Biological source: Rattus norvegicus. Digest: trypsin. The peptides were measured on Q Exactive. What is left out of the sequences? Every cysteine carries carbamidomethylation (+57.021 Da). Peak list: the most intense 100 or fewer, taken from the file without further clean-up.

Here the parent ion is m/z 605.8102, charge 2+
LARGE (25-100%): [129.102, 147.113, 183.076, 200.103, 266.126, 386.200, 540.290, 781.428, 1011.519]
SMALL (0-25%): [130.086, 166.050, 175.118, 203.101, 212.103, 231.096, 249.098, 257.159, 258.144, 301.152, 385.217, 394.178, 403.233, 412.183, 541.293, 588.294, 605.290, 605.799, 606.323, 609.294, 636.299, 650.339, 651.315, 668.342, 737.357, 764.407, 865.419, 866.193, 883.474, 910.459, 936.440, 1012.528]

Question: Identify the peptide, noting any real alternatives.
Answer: AQTELQHQQK
Estimated probability: 99%

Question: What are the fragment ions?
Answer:
  129.102 y1-H2O
  130.086 y1-NH3
  147.113 y1
  183.076 b2-NH3
  200.103 b2
  203.101 internal TE-CO
  231.096 internal TE
  257.159 y2-H2O
  258.144 y2-NH3
  266.126 internal QH
  301.152 b3
  385.217 y3-H2O
  386.200 y3-NH3
  403.233 y3
  412.183 b4-H2O
  540.290 y4
  541.293 y4 isotope
  651.315 y5-NH3
  668.342 y5
  764.407 y6-NH3
  781.428 y6
  910.459 y7
  936.440 b8
  1011.519 y8
  1012.528 y8 isotope

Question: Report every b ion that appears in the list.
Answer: b2, b3 and b8.

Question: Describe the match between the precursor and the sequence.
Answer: Against the calculated m/z of 605.8124, the error is -3.6 ppm.

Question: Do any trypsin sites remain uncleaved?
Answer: There are none.

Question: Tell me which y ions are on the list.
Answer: y1, y3, y4, y5, y6, y7 and y8.